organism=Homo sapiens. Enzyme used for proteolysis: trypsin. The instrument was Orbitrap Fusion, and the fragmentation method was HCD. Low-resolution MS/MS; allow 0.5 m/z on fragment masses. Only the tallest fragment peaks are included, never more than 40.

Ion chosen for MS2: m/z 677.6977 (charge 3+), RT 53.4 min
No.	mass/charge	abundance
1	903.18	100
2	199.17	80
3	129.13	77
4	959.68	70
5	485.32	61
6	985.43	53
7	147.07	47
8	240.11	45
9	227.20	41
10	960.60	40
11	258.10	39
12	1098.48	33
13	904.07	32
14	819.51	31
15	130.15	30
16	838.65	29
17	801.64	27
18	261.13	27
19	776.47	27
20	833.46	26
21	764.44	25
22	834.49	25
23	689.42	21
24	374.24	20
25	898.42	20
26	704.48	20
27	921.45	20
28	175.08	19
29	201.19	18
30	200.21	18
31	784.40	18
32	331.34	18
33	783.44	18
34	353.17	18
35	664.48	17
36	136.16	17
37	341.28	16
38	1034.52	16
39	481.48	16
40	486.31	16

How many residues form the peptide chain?
17 residues.

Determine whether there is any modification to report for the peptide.
No, none.

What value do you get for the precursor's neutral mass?
Subtract 1.00728 from the m/z and multiply the result by 3: 2030.071 Da.

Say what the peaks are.
y1+ (147.07); y3+ (331.34); y6+ (704.48); y7+ (833.46); y8++ (481.48); y14++ (838.65); y15++ (903.18); y16++ (959.68); b2+ (227.20); b11++ (664.48); y1-H2O+ (129.13); a2+ (199.17)

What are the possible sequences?
ILETRLDNDKEMLEALK
Est. probability: 0.99

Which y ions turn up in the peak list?
y1, y3, y6, y7, y8, y14, y15 and y16.

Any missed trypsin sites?
2, after R5 and K10.

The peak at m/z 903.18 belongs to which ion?
m/z 903.18 = y15++; the last 15 residues (ETRLDNDKEMLEALK), charge 2+.